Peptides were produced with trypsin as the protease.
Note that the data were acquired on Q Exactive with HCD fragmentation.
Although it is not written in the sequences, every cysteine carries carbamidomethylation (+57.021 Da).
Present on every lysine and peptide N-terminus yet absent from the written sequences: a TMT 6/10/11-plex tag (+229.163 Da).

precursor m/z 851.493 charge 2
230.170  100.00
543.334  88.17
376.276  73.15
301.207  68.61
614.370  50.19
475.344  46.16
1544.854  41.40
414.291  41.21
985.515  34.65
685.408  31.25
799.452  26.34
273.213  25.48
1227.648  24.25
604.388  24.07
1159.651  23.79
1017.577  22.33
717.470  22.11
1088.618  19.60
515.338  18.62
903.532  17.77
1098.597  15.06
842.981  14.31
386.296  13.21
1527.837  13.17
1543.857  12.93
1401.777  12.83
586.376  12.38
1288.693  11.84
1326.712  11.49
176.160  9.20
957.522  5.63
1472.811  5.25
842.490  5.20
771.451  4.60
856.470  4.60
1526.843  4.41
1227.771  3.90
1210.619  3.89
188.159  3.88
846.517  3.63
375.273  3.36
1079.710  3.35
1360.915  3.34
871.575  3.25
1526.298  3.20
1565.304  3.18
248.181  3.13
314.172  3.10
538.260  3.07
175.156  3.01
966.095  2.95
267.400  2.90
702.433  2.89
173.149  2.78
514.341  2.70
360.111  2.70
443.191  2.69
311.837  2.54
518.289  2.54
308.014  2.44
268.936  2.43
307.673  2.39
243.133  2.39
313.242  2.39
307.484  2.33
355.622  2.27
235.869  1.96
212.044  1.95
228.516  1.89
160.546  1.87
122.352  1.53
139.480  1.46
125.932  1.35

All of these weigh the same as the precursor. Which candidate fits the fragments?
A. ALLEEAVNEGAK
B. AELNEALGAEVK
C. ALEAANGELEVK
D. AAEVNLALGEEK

(C)

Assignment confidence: 0.99
Marked peaks: intact tag at 230.170 | b3 at 543.334 | y1 at 376.276 | b1 at 301.207 | b4 at 614.370 | y2 at 475.344 | b2 at 414.291 | b8 at 985.515 | b5 at 685.408 | b6 at 799.452 | a1 at 273.213 | b10 at 1227.648 | y3 at 604.388 | y9 at 1159.651 | y7 at 1017.577 | y4 at 717.470 | y8 at 1088.618 | a3 at 515.338 | y6 at 903.532 | b9 at 1098.597 | precursor-NH3²⁺ at 842.981 | a2 at 386.296 | y11 at 1401.777 | y3-H2O at 586.376 | y10 at 1288.693 | b11 at 1326.712 | a8 at 957.522 | precursor-H2O²⁺ at 842.490 | a6 at 771.451 | b7 at 856.470 | b10-NH3 at 1210.619 | y5 at 846.517 | internal LEA at 314.172 | internal LE at 243.133